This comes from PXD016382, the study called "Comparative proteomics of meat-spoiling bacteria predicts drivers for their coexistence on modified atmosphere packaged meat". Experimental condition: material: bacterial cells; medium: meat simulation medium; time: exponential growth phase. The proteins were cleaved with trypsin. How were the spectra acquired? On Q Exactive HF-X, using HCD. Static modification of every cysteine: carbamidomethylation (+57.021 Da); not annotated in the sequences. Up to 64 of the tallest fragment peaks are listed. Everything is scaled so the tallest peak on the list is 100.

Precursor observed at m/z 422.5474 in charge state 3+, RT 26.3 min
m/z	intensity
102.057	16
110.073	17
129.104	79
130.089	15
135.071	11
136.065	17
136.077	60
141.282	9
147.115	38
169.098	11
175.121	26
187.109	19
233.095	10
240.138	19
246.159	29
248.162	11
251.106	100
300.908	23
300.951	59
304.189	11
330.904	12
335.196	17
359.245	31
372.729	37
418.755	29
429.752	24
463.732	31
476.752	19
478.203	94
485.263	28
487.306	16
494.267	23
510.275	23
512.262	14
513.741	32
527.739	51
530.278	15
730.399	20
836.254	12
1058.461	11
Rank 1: DYEKDQQIAR (0.99)
Mods: none
Molecular formula: C53H84N16O20
Precursor error: +12.3 ppm
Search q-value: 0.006
Order not shown by the fragments: D1-Y2, D5-Q6
Marked peaks: 251.106 = a2; 136.077 = imm Y; 359.245 = y3; 246.159 = y2; 485.263 = y8-H2O²⁺; 175.121 = y1; 429.752 = y7²⁺; 494.267 = y8²⁺; 730.399 = y6; 102.057 = imm E; 487.306 = y4